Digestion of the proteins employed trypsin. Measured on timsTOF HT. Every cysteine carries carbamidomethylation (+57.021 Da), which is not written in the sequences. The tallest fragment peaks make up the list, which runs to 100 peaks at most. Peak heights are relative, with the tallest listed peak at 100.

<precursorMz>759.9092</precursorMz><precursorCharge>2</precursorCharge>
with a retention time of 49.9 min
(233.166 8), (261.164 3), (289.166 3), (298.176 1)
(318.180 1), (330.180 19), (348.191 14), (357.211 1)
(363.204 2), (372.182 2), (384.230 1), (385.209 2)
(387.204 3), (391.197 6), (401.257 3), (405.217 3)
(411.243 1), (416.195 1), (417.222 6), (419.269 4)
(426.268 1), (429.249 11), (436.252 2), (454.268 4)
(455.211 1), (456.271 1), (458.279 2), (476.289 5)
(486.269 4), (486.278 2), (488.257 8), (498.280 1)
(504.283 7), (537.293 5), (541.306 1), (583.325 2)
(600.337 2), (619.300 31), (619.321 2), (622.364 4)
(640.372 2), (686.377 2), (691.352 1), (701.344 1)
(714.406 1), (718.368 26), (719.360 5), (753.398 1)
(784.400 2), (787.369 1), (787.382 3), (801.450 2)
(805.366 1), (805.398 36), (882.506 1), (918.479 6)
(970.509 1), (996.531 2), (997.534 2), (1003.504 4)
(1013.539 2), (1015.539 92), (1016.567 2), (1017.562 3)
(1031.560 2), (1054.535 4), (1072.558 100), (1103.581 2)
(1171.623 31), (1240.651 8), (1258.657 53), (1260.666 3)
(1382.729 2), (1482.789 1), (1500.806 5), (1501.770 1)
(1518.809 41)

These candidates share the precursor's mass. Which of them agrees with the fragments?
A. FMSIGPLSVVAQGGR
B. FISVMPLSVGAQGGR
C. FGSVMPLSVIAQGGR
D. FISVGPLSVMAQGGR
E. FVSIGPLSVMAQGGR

Candidate D. The number of matched b and y ions is 5 for A, 10 for B, 8 for C, 17 for D and 14 for E.

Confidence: 99%
Assignments: 233.166: a2, 261.164: b2, 289.166: y3, 298.176: int(PLS), 330.180: b3-H2O, 348.191: b3, 357.211: int(ISVG), 417.222: y4, 429.249: b4-H2O, 476.289: a5, 486.269: b5-H2O, 488.257: y5, 504.283: b5, 583.325: b6-H2O, 619.300: y6, 686.377: y14²⁺, 701.344: y7-NH3, 718.368: y7, 787.382: y8-H2O, 801.450: b8, 805.398: y8, 882.506: b9-H2O, 918.479: y9, 997.534: y10-H2O, 1013.539: b10-H2O, 1015.539: y10, 1031.560: b10, 1054.535: y11-H2O, 1072.558: y11, 1171.623: y12, 1240.651: y13-H2O, 1258.657: y13, 1518.809: prec